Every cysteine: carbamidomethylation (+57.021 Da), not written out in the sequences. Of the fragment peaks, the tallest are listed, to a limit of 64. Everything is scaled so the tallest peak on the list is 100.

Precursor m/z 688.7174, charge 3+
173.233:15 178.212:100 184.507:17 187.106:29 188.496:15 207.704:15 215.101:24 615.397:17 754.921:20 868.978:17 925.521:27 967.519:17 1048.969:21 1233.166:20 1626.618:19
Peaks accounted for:
- 754.92: y13++
- 868.98: y15++
- 925.52: y16++
- 215.10: b2
- 187.11: a2
Peptide: DVLDILAGELLEKETLHR (60%)
Measured neutral mass: 2063.130 Da

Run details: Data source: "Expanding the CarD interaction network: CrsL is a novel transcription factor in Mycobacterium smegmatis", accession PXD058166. The sample material stems from Mycolicibacterium smegmatis. FLAG pull-downs were used to find interaction partners of the essential transcription factor CarD and of ApeB in Mycobacterium smegmatis. Eluates from CarD-FLAG, ApeB-FLAG and untagged wild-type strains were analysed at exponential and stationary growth phase, one run each. The sample: material: cells; genotype: CarD-FLAG; treatment: anhydrotetracycline induction; dose: 1 ng/mL anhydrotetracycline; time: stationary phase (24 h); medium: Middlebrook 7H9 with 0.2% glycerol and 0.05% Tween 80; extract: anti-FLAG immunoprecipitation eluate. Digest: trypsin. The fragmentation method was HCD, and the measurements were made on Orbitrap Fusion Lumos.